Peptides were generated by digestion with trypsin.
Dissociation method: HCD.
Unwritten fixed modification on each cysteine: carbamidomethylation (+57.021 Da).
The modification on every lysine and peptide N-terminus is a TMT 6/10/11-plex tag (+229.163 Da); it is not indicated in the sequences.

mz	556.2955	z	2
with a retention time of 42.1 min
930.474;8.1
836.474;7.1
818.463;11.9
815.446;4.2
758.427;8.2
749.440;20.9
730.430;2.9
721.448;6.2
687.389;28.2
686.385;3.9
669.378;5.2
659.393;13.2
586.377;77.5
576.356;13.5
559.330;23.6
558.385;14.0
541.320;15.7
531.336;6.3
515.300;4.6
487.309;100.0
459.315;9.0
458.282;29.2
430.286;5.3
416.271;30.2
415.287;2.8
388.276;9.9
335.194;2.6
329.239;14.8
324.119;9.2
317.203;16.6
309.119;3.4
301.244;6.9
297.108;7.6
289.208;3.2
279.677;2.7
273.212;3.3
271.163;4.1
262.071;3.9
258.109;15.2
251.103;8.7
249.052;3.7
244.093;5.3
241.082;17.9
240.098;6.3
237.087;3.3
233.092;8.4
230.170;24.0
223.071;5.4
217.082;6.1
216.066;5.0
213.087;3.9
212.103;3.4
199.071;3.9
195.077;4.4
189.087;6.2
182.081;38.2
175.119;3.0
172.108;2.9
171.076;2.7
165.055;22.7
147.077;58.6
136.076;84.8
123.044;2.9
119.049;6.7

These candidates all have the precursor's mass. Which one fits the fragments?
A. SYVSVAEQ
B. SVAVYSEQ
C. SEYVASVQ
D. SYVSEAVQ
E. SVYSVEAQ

Answer: B
In terms of matched b and y ions, the counts are 3 for A, 7 for B, 2 for C, 2 for D and 3 for E.

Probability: 0.99
Peak assignments:
| m/z | ion |
|---|---|
| 147.077 | y1 |
| 317.203 | b1 |
| 416.271 | b2 |
| 487.309 | b3 |
| 586.377 | b4 |
| 749.440 | b5 |
| 836.474 | b6 |
| 258.109 | y2-H2O |
| 818.463 | b6-H2O |
| 289.208 | a1 |
| 388.276 | a2 |
| 459.315 | a3 |
| 558.385 | a4 |
| 721.448 | a5 |
| 189.087 | internal SE-CO |
| 199.071 | internal SE-H2O |
| 217.082 | internal SE |
| 233.092 | internal YS-H2O |
| 251.103 | internal YS |
| 136.076 | imm. Y |
| 230.170 | tag ion |